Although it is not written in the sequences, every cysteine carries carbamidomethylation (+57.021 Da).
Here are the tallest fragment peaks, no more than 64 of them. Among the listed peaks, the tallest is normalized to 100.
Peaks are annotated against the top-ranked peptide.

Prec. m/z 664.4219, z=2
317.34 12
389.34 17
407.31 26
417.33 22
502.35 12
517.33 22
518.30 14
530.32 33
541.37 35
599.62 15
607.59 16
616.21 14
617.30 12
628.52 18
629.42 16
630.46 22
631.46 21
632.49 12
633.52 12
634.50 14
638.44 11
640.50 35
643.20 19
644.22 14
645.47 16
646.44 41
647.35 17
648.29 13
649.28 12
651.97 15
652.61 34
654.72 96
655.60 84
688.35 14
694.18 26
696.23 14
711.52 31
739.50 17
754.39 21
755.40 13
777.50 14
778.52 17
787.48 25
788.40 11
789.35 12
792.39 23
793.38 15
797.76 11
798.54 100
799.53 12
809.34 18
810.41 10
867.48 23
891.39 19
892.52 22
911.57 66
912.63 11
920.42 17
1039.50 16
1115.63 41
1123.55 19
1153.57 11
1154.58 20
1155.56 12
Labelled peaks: y5 at 541.37, y6 at 640.50, y7 at 711.52, y8 at 798.54, y9 at 911.57, y11 at 1115.63, b4 at 417.33, b5 at 530.32, b7 at 688.35, b8 at 787.48, a4 at 389.34, a5 at 502.35, b8 13C at 788.40, y8 13C at 799.53, y9 13C at 912.63
Hits:
- LVGFISAVPALIK | 99%
Modifications: none | Molecular formula: C65H110N14O15 | Calculated monoisotopic mass: 1326.8275 Da | Mass error: +1.3 ppm | Bond coverage: 6 of 12 | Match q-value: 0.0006 | Neutral mass: 1326.829 Da

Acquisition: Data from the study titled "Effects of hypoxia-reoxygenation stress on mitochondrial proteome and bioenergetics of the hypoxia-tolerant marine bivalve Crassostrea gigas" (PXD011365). The sample was obtained from Magallana gigas. The sample: material: gill mitochondria; extract: phosphoprotein-enriched mitochondrial proteins. Proteins were proteolysed with trypsin. Low-resolution MS/MS; allow 0.5 m/z on fragment masses.